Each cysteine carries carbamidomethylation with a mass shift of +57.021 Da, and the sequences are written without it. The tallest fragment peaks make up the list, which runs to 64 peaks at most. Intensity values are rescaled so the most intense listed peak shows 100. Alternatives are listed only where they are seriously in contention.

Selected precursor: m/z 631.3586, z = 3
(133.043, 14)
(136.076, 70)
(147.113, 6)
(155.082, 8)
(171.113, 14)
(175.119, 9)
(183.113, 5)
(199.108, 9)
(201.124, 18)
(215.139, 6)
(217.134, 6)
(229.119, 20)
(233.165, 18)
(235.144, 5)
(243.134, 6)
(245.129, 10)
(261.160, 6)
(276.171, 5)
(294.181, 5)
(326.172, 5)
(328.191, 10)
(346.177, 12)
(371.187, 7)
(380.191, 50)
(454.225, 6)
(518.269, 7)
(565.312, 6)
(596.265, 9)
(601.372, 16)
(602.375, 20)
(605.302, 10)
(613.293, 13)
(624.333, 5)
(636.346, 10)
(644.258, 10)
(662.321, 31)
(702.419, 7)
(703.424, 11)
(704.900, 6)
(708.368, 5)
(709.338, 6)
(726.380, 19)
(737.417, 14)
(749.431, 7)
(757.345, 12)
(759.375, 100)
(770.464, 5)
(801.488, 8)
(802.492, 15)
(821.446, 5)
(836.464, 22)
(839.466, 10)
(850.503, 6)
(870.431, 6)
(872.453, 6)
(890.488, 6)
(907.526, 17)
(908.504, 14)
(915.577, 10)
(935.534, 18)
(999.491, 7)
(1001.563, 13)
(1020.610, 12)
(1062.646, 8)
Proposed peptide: LGLPEVQLGLLPGSGGTQR (prob. 0.99)
Molecular formula: C83H142N24O26; Precursor mass error: +0.7 ppm; Bond coverage: 10 of 18; Protein: Fatty acid oxidation complex subunit alpha (fadJ, Q7N288); Protein's organism: Photorhabdus laumondii; Precursor neutral mass: 1891.054 Da; Order not shown by the fragments: L1-G2, L3-Q7, G15-Q18
Assigned peaks: 759.375 y8, 380.191 y8^2, 662.321 y7, 907.526 b9, 171.113 b2, 737.417 b7, 1020.610 b10, 605.302 y6, 175.119 y1, 518.269 y5, 371.187 y8-18^2, 850.503 b8, 872.453 y9, 454.225 int. PEVQ, 326.172 int. PEV, 624.333 int. PEVQLG

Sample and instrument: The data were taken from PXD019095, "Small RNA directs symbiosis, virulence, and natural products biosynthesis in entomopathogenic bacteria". Biological source: Photorhabdus laumondii. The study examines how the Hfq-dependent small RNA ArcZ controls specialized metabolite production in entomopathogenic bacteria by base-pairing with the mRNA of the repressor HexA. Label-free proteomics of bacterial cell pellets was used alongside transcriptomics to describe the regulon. Digestion enzyme: trypsin. The instrument used was Q Exactive.